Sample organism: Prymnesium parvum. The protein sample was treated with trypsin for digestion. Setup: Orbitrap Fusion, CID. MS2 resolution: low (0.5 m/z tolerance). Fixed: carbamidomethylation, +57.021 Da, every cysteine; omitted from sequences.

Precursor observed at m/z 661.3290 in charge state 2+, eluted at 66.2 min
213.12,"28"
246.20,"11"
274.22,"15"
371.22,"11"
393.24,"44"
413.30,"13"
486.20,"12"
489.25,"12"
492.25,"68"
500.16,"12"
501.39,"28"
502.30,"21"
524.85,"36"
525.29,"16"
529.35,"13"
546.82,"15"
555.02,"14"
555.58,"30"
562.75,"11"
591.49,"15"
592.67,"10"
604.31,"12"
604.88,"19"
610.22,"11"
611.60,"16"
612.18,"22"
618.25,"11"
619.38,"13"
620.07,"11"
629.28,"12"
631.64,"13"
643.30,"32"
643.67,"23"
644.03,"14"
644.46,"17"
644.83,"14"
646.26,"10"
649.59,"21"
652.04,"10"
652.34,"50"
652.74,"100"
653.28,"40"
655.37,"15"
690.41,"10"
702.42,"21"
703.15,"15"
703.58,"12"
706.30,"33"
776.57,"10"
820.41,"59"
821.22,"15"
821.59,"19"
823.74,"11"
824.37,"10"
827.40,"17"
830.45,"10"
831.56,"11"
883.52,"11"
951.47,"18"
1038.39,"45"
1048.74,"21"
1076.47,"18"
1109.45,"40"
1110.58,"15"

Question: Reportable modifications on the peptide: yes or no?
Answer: Yes. The peptide carries the following: oxidation on M10.

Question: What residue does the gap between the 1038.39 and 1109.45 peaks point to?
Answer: With a residue mass of 71.04, alanine (A) matches the gap of 71.06.

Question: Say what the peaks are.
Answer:
246.20 y2+ +AR
393.24 y3+ +M[+15.9949]
492.25 y4+ +V
706.30 y6+ +DV
820.41 y7+ +N
951.47 y8+ +M
1038.39 y9+ +S
1109.45 y10+ +A
555.58 y10++
213.12 b2+ +VL
371.22 b4+ +AS
830.45 b8+
1076.47 b10+ +VM[+15.9949]
652.74 precursor-H2O++
821.22 y7+ 13C
1110.58 y10+ 13C

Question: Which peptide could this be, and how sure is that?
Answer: VLASMNDVVM[+15.9949]AR - 99%

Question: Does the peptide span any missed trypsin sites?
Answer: Missed sites: 0.

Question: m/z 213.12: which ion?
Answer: Identity of m/z 213.12: b2+ - the first 2 residues (VL), charge 1+.

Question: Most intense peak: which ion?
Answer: m/z 652.74 is precursor-H2O++: the whole peptide after loss of water.

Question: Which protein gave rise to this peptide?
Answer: ornithine carbamoyltransferase (AB1Y20_003734, A0AB34J7E8), residues 125 to 136.